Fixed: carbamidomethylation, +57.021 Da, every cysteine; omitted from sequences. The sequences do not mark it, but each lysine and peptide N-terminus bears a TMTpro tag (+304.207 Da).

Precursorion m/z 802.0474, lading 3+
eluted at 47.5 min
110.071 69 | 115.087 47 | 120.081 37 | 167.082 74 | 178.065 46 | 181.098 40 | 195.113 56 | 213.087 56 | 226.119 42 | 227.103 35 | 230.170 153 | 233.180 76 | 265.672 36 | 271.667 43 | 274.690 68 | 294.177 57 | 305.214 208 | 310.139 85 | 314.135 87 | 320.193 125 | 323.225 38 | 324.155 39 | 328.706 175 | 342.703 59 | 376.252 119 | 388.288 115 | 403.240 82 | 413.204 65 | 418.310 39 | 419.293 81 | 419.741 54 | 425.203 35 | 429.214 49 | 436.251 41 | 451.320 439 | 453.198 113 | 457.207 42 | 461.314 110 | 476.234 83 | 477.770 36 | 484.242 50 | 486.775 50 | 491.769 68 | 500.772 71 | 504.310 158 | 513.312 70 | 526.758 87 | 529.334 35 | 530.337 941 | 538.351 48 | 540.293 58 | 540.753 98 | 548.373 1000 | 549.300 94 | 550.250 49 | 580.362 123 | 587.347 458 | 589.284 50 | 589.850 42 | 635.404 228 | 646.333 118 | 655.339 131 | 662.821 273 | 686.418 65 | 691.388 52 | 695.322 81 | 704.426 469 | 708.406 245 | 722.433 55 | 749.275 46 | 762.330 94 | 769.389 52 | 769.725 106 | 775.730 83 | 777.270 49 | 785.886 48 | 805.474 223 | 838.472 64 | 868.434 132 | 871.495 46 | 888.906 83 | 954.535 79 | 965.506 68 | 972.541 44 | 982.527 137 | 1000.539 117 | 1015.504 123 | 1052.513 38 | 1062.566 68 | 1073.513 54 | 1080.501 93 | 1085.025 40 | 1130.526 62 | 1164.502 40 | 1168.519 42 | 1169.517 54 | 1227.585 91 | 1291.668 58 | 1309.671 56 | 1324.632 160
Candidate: RS(+79.97)PPEEPPDFCCPK (prob. 99%)
Modified residues: phosphorylation on S2 | Theoretical neutral mass: 2403.1250 Da | Error: -1.9 ppm | Matched intensity: 51% | Protein: NF-kappa-B essential modulator (IKBKG, Q9Y6K9) | Precursor neutral mass: 2403.120 Da | Order not fixed by the main ion series: P3-E5
Labelled peaks:
* 120.08 = Imm-F
* 195.11 = int. PP
* 213.09 = int. PD
* 227.10 = int. PE
* 265.67 = b(2)-H3PO4^2
* 274.69 = y(2)^2
* 305.21 = whole tag
* 310.14 = int. PPD
* 324.16 = int. PPE
* 451.32 = y(1)
* 453.20 = int. PPEE
* 457.21 = int. PPDF
* 461.31 = b(1)
* 476.23 = b(5)^2
* 491.77 = b(6)-H3PO4^2
* 530.34 = b(2)-H3PO4
* 540.29 = b(7)-H3PO4^2
* 540.75 = b(6)^2
* 548.37 = y(2)
* 550.25 = int. PPEEP
* 589.28 = b(7)^2
* 646.33 = b(9)-H3PO4^2
* 662.82 = y(8)^2
* 695.32 = b(9)^2
* 708.41 = y(3)
* 769.39 = parent-H3PO4^3
* 769.73 = parent-H3PO4^3 isotope
* 777.27 = int. PPDFCC
* 868.43 = y(4)
* 888.91 = y(12)^2
* 982.53 = b(6)-H3PO4
* 1015.50 = y(5)
* 1052.51 = a(6)
* 1080.50 = b(6)
* 1130.53 = y(6)
* 1227.59 = y(7)
* 1291.67 = b(9)-H3PO4
* 1324.63 = y(8)

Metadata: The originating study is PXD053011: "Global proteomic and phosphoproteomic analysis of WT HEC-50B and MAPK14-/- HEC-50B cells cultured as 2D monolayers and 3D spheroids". In terms of species, the sample is from Homo sapiens. Sample conditions: strain: HEC-50B; material: cells; time: 12 days culture; extract: phosphopeptides (Fe-NTA enrichment); mixed conditions: wild type and MAPK14 knockout, 2D monolayer and 3D spheroid; fraction: 1. Proteins were cut into peptides with trypsin. How were the spectra acquired? On Orbitrap Exploris 480, using HCD.